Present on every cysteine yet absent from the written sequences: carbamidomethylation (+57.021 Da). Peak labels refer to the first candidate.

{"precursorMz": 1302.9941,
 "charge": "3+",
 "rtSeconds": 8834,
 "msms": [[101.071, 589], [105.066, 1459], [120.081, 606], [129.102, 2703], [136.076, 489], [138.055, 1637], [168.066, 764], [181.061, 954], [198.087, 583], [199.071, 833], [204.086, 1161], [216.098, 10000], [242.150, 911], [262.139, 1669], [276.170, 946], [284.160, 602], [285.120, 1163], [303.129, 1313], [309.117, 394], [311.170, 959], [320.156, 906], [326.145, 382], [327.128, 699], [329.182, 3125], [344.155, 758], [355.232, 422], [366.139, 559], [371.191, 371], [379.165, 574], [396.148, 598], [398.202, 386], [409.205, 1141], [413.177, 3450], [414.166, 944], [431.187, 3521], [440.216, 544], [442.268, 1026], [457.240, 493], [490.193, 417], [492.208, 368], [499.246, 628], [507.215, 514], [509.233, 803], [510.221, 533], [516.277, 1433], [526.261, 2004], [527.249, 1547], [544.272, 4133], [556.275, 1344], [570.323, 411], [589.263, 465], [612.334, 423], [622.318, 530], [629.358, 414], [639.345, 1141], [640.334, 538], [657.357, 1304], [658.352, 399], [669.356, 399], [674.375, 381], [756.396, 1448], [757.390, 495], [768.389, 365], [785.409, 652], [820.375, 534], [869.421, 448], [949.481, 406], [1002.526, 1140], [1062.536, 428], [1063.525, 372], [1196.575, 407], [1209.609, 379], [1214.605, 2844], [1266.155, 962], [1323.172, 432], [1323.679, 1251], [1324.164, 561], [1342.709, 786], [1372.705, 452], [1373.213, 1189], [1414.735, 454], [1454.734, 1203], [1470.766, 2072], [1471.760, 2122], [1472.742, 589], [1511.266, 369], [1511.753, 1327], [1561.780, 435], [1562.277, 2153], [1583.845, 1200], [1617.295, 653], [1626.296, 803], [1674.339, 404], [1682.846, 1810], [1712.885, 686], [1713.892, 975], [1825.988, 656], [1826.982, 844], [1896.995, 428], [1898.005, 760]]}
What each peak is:
- y2, 262.139
- y3, 409.205
- y4, 556.275
- y5, 669.356
- y6, 756.396
- y8, 1002.526
- y10, 1214.605
- y11, 1342.709
- y13, 1470.766
- y14, 1583.845
- y15, 1712.885
- y16, 1825.988
- y17, 1896.995
- y23^2, 1323.172
- y24^2, 1372.705
- y26^2, 1511.266
- y27^2, 1561.780
- b2, 216.098
- b3, 303.129
- b4, 431.187
- b5, 544.272
- b6, 657.357
- b7, 785.409
- y28-NH3^2, 1617.295
- b2-H2O, 198.087
- b2-NH3, 199.071
- b3-H2O, 285.120
- b4-H2O, 413.177
- b4-NH3, 414.166
- b5-H2O, 526.261
- b5-NH3, 527.249
- b6-H2O, 639.345
- b6-NH3, 640.334
- b7-NH3, 768.389
- a5, 516.277
- a6, 629.358
- internal QI, 242.150
- internal FK, 276.170
- internal SQI-H2O, 311.170
- internal QSQ-H2O, 326.145
- internal SQI, 329.182
- internal QSQ, 344.155
- internal QIL, 355.232
- internal EIGA, 371.191
- internal SQIL, 442.268
- internal QSQI, 457.240
- internal NYVD, 492.208
- imm(Q), 101.071
- imm(F), 120.081
- imm(Y), 136.076
- y23^2 13C, 1323.679
- y24^2 13C, 1373.213
- y13 13C, 1471.760
- y15 13C, 1713.892
- y16 13C, 1826.982
- y17 13C, 1898.005
Candidate peptides: {"SQSQILQTNYVDYLDELALEIGAKPDFVSLFFKD": "99%"}
Precursor error: -0.3 ppm | Matched intensity: 68% | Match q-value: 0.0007 | From protein: Dimethylaniline monooxygenase [N-oxide-forming] 2 (Fmo2, Q8K2I3) | Peptide ends: one end was not made by the enzyme

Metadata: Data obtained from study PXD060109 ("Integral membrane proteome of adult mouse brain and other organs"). The sample is from Mus musculus. Experimental condition: genotype: wild type; material: lung; extract: integral membrane fraction (carbonate-extracted); time: adult. The digesting enzyme was trypsin.